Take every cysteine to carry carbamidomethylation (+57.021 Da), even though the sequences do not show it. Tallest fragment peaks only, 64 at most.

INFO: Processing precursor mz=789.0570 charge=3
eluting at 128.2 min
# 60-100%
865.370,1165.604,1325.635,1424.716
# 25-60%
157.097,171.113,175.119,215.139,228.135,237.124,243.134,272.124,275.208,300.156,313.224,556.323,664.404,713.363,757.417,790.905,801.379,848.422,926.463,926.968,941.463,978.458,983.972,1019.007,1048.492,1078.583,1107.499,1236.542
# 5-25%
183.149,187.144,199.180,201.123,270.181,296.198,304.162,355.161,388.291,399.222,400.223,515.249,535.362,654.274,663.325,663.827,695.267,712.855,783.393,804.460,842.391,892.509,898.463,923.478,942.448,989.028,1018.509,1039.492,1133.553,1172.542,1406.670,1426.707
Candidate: VGIEN(+0.98)GVDGVVCSGEEVEFLKK
Match confidence: 0.98
Other possibilities: n/a
Chemical formula: C102H165N25O37S; Cleavages seen: 17 of 21; Taxon: Aquifex aeolicus
Fragment assignments:
m/z 157.097: b2
m/z 171.113: internal-GI
m/z 215.139: internal-IE-CO
m/z 243.134: internal-IE
m/z 270.181: b3
m/z 272.124: internal-N(+0.98)GV
m/z 275.208: y2
m/z 300.156: internal-GIE
m/z 388.291: y3
m/z 399.222: b4
m/z 535.362: y4
m/z 663.325: y11++
m/z 663.827: y11++ isotope
m/z 664.404: y5
m/z 712.855: y12++
m/z 783.393: precursor-NH3+++
m/z 790.905: y14++
m/z 842.391: b9
m/z 848.422: y15++
m/z 892.509: y7
m/z 926.463: y17++
m/z 926.968: y17++ isotope
m/z 941.463: b10
m/z 983.972: y18++
m/z 1039.492: y19-H2O++
m/z 1048.492: y19++
m/z 1078.583: y9
m/z 1133.553: y21++
m/z 1165.604: y10
m/z 1325.635: y11
m/z 1424.716: y12

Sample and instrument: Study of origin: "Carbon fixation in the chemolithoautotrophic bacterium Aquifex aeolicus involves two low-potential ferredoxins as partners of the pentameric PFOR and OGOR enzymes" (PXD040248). This one is from Aquifex aeolicus. The sample: strain: VF5; material: cells; medium: SME mineral medium with H2/CO2 and thiosulfate; time: late exponential phase; extract: soluble fraction. The peptides come from proteins digested with trypsin. Acquisition details: instrument Q Exactive, fragmentation HCD.